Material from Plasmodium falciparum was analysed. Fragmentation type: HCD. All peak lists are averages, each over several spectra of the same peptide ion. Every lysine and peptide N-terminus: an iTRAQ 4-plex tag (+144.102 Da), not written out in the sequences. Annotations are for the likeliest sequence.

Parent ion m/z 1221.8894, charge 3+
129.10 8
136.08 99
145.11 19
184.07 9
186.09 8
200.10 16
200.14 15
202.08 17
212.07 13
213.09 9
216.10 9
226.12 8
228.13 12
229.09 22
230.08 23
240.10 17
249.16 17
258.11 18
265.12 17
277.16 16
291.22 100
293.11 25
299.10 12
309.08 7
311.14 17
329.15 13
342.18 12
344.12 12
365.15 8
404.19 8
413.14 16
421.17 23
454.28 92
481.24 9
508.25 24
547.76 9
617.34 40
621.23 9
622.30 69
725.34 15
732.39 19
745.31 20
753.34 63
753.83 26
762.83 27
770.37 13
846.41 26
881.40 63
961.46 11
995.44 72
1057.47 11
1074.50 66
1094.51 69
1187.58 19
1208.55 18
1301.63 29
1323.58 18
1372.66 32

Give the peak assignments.
291.22 (y1), 454.28 (y2), 617.34 (y3), 846.41 (y5), 1074.50 (y7), 1187.58 (y8), 1301.63 (y9), 1372.66 (y10), 508.25 (b3), 622.30 (b4), 753.34 (b5), 881.40 (b6), 995.44 (b7), 1094.51 (b8), 1208.55 (b9), 1323.58 (b10), 1057.47 (y7-NH3), 725.34 (a5), 184.07 (internal NS-H2O), 186.09 (internal AN), 200.10 (internal QA), 200.14 (internal NI-CO), 202.08 (internal NS), 228.13 (internal NI), 229.09 (internal NN), 230.08 (internal ND), 240.10 (internal EQ-H2O), 249.16 (internal YI-CO), 258.11 (internal EQ), 265.12 (internal YE-CO), 277.16 (internal YI), 293.11 (internal YE), 329.15 (internal VND), 342.18 (internal QNV), 344.12 (internal NDN), 365.15 (internal NSY), 421.17 (internal YEQ), 136.08 (imm Y), 145.11 (tag ion)

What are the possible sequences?
FSENMQNVNDNSYIYEQAANINNDNYYK (0.98)

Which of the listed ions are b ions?
b3, b4, b5, b6, b7, b8, b9 and b10.